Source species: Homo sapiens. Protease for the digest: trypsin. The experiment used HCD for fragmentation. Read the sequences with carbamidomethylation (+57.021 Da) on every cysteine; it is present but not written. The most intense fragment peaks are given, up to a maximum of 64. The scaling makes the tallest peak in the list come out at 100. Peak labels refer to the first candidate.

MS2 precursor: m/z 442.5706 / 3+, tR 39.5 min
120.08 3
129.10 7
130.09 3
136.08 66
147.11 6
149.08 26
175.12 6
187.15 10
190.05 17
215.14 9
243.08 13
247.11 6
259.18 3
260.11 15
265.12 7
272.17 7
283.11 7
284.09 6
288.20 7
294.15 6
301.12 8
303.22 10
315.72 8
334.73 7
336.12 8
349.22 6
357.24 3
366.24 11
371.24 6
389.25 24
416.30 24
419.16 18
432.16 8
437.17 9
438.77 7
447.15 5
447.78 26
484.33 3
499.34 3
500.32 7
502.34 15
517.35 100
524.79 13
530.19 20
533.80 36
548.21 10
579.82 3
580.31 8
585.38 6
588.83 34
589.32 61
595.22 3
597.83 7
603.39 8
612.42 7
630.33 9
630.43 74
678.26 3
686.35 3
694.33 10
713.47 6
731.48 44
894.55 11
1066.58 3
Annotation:
147.11	y1
303.22	y2
416.30	y3
517.35	y4
259.18	y4^2+
630.43	y5
315.72	y5^2+
731.48	y6
366.24	y6^2+
894.55	y7
447.78	y7^2+
533.80	y9^2+
597.83	y10^2+
260.11	b2
432.16	b4
129.10	y1-H2O
130.09	y1-NH3
499.34	y4-H2O
500.32	y4-NH3
612.42	y5-H2O
713.47	y6-H2O
357.24	y6-H2O^2+
438.77	y7-H2O^2+
588.83	y10-H2O^2+
589.32	y10-NH3^2+
243.08	b2-NH3
678.26	b6-H2O
187.15	internal TL-CO
215.14	internal TL
247.11	internal YT-H2O
265.12	internal YT
301.12	internal QGD
336.12	internal GDY
371.24	internal TLR
437.17	internal GDYT
484.33	internal LTLR
136.08	Y immonium
Interpretation: MQGDYTLTLRK (0.99)
Elemental formula: C57H96N16O18S
Mass error: +6.8 ppm
Bond coverage: 9 of 10
Source protein: Phosphatidylinositol 3-kinase regulatory subunit gamma (PIK3R3, Q92569)
Precursor neutral mass: 1324.690 Da